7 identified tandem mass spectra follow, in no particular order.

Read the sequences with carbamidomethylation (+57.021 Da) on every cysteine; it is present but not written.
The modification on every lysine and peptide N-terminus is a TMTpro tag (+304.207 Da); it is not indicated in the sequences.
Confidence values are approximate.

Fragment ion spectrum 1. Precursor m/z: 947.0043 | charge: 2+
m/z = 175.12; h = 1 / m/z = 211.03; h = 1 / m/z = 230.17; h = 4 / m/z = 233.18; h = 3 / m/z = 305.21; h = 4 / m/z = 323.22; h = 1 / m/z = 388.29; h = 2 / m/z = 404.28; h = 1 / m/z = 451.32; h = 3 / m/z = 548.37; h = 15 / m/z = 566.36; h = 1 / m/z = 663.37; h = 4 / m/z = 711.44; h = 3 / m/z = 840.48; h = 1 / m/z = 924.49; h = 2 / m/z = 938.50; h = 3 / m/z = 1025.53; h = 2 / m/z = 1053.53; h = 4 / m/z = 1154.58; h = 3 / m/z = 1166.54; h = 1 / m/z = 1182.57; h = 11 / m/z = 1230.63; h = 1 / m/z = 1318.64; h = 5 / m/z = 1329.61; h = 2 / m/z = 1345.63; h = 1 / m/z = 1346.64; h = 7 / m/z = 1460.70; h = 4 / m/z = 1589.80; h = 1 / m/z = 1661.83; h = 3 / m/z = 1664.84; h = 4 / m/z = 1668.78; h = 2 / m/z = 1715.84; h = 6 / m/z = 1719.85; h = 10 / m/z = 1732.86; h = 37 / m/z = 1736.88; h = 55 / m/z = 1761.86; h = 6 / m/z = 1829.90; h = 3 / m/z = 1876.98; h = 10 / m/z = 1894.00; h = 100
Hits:
  SRDFNEEYPK | 90%
PTMs: only the fixed ones
Share of listed intensity explained: 16%
Protein match: Scaffold protein ILK (ILK, A0A9F2R9U8)
Peak annotations:
305.21	tag ion
451.32	y1
548.37	y2
663.37	b3
711.44	y3
840.48	y4
924.49	b5
1025.53	a6
1053.53	b6
1154.58	a7
1182.57	b7
1230.63	y7
1345.63	b8

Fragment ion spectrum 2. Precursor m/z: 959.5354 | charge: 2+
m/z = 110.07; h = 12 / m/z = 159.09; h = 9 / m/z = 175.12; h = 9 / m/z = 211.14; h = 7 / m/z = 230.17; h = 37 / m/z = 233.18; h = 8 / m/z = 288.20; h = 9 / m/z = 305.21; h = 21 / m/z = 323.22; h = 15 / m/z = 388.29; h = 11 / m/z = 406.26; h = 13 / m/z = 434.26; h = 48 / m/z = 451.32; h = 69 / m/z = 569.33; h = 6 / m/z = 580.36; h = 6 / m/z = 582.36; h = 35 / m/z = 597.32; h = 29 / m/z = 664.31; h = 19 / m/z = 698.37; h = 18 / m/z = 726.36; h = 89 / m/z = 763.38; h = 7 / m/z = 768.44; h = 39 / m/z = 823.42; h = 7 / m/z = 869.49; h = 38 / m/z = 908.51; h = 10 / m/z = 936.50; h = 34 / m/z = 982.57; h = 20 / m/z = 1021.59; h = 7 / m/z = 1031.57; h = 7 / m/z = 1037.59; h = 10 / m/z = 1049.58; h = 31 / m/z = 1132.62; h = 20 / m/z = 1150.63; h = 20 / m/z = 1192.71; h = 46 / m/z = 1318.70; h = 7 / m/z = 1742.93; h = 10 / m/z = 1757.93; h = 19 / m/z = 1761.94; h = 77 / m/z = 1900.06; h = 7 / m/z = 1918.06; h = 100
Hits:
  EYEPLLTWMK | 99%
PTMs: only the fixed ones
Share of listed intensity explained: 74%
Protein match: Endoplasmin (HSP90B1, A0A9F2R6Z0)
Peak annotations:
159.09	immonium W
211.14	int(PL)
305.21	tag ion
406.26	a1
434.26	b1
451.32	y1
569.33	a2
582.36	y2
597.32	b2
698.37	a3
726.36	b3
768.44	y3
823.42	b4
869.49	y4
908.51	a5
936.50	b5
982.57	y5
1021.59	a6
1031.57	b6-H2O
1049.58	b6
1132.62	b7-H2O
1150.63	b7
1192.71	y7
1318.70	b8-H2O
1918.06	prec

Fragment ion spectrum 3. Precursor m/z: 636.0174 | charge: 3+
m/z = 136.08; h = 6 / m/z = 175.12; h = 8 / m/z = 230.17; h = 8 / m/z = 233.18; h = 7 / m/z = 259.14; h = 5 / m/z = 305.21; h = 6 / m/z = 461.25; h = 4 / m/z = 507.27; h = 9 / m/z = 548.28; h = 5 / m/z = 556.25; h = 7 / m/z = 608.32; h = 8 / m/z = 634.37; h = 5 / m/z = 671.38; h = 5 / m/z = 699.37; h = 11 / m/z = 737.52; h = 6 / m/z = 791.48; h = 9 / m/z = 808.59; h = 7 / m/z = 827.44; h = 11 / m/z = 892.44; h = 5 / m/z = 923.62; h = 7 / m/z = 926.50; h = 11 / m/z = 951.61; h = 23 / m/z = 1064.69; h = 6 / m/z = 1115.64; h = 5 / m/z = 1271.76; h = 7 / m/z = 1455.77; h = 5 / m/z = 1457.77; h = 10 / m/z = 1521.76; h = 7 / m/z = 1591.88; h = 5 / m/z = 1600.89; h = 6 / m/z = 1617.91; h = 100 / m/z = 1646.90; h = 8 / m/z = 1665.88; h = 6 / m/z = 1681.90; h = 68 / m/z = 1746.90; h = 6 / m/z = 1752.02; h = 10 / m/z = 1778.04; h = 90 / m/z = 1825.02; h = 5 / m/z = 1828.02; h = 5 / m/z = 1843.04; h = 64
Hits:
  KVDLM[Oxidation]M[Oxidation]SANTR | 90%
PTMs: oxidation on M5 and oxidation on M6
Share of listed intensity explained: 14%
Protein match: Hydroxysteroid dehydrogenase-like protein 2 (HSDL2, A0A9F2QBS9)
Peak annotations:
175.12	y1
259.14	y2-NH3
305.21	tag ion
461.25	y4
548.28	y5
671.38	b6-NH3²⁺
737.52	b1
808.59	a2
923.62	a3
951.61	b3
1064.69	b4

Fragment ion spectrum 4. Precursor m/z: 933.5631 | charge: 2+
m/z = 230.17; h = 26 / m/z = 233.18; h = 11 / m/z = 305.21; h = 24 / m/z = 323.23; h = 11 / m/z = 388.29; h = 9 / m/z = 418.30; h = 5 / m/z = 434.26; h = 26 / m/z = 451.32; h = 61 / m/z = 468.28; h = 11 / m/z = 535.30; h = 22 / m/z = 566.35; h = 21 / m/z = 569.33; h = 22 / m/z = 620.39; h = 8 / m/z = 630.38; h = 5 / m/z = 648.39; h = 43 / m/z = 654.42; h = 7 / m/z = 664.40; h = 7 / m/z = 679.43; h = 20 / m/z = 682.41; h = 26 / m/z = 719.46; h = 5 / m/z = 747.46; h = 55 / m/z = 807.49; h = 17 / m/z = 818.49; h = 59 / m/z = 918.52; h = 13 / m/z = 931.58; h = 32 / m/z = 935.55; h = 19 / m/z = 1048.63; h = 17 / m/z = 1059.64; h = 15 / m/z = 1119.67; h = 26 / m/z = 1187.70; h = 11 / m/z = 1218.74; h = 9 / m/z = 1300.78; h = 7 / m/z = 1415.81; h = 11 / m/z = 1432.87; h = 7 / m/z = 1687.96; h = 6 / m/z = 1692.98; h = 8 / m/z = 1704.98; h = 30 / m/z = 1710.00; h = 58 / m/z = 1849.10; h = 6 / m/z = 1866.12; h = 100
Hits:
  ETLVAIQQLDK | 99%
PTMs: only the fixed ones
Share of listed intensity explained: 74%
Protein match: Nesprin-1 isoform X2 (SYNE1, A0A9F5IQ97)
Peak annotations:
305.21	tag ion
434.26	b1
451.32	y1
468.28	y5²⁺
535.30	b2
566.35	y2
620.39	a3
630.38	b3-H2O
648.39	b3
679.43	y3
719.46	a4
747.46	b4
807.49	y4
818.49	b5
918.52	y5-NH3
931.58	b6
935.55	y5
1048.63	y6
1059.64	b7
1119.67	y7
1187.70	b8
1218.74	y8
1300.78	b9
1415.81	b10
1432.87	y10
1866.12	prec

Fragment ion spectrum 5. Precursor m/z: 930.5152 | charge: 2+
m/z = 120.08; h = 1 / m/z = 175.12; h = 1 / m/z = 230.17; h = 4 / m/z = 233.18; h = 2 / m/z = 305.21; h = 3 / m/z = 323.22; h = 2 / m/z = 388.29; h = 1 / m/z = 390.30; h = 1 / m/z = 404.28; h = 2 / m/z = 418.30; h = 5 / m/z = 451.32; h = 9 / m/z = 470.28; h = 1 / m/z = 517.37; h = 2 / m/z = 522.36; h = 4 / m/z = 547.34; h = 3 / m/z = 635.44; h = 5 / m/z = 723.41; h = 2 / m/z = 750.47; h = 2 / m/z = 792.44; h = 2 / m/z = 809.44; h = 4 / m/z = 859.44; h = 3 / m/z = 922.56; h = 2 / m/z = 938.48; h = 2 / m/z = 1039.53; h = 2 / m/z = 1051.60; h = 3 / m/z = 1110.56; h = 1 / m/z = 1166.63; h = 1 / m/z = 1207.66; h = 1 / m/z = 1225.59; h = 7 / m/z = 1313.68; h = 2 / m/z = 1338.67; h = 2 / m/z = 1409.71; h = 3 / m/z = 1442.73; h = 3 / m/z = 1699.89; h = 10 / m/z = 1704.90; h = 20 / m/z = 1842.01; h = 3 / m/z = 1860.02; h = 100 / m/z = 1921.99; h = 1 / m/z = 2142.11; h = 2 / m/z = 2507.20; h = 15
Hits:
  IEFDETADLAK | 99%
PTMs: only the fixed ones
Share of listed intensity explained: 69%
Protein match: Integrin alpha-6 isoform X2 (ITGA6, A0A9F2QZ15)
Peak annotations:
120.08	immonium F
305.21	tag ion
390.30	a1
418.30	b1
451.32	y1
522.36	y2
547.34	b2
635.44	y3
750.47	y4
809.44	b4
922.56	y6
938.48	b5
1039.53	b6
1051.60	y7
1110.56	b7
1166.63	y8
1225.59	b8
1313.68	y9
1338.67	b9
1409.71	b10
1442.73	y10
1860.02	prec

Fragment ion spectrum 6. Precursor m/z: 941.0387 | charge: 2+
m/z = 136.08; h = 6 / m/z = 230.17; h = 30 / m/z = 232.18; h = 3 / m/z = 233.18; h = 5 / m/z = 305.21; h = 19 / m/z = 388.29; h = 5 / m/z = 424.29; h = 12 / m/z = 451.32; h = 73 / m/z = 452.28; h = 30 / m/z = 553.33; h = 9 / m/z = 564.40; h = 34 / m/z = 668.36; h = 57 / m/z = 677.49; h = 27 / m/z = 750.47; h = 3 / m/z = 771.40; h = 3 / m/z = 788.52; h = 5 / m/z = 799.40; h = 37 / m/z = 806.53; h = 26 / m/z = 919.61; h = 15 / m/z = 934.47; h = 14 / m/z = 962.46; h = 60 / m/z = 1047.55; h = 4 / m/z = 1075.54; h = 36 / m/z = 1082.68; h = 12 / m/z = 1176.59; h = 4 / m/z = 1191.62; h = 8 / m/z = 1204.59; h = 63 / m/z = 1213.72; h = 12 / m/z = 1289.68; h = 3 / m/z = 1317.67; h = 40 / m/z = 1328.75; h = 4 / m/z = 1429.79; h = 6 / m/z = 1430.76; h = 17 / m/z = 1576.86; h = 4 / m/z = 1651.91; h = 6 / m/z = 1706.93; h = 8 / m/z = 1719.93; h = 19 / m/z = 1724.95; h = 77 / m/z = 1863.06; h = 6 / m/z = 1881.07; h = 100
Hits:
  FTDMYIELIK | 99%
PTMs: only the fixed ones
Share of listed intensity explained: 81%
Protein match: Atypical kinase COQ8A, mitochondrial (COQ8A, A0A9F2WD58)
Peak annotations:
136.08	immonium Y
305.21	tag ion
424.29	a1
451.32	y1
452.28	b1
553.33	b2
564.40	y2
668.36	b3
677.49	y3
771.40	a4
788.52	y4-H2O
799.40	b4
806.53	y4
919.61	y5
934.47	a5
962.46	b5
1047.55	a6
1075.54	b6
1082.68	y6
1176.59	a7
1204.59	b7
1213.72	y7
1289.68	a8
1317.67	b8
1328.75	y8
1429.79	y9
1430.76	b9
1881.07	prec

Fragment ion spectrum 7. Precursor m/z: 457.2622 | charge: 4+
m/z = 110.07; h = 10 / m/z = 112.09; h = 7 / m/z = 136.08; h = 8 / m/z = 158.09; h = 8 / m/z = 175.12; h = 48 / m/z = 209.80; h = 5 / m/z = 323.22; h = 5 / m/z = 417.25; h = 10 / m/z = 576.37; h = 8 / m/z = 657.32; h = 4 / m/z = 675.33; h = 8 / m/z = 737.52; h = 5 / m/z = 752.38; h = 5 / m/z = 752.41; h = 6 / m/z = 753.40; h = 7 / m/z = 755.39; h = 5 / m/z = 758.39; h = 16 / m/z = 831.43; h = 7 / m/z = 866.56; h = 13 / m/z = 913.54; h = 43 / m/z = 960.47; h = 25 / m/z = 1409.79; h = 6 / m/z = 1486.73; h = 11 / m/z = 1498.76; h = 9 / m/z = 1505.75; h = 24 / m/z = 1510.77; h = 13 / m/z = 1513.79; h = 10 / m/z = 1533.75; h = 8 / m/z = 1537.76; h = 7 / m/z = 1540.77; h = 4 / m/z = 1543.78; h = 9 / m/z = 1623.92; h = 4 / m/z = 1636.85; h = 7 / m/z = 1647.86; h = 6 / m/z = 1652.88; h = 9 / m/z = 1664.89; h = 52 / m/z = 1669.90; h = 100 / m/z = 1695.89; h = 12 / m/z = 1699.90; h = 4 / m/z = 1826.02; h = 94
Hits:
  KEEREEIER | 99%
PTMs: only the fixed ones
Share of listed intensity explained: 36%
Protein match: LIM domain only protein 7 isoform X3 (LMO7, A0A9F5IFL9)
Peak annotations:
112.09	immonium R-NH3
158.09	y1-NH3
175.12	y1
417.25	y3
657.32	y5-H2O
675.33	y5
737.52	b1
831.43	y6
866.56	b2
960.47	y7
1409.79	b6
1826.02	prec

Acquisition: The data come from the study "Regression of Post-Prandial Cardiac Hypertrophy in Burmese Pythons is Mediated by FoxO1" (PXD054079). The specimen is from Python bivittatus. Proteins were digested with trypsin. Analysis was carried out on Q Exactive HF-X. Peaks come from MaxQuant's processed lists, in which most multiply charged fragments are given as 1+.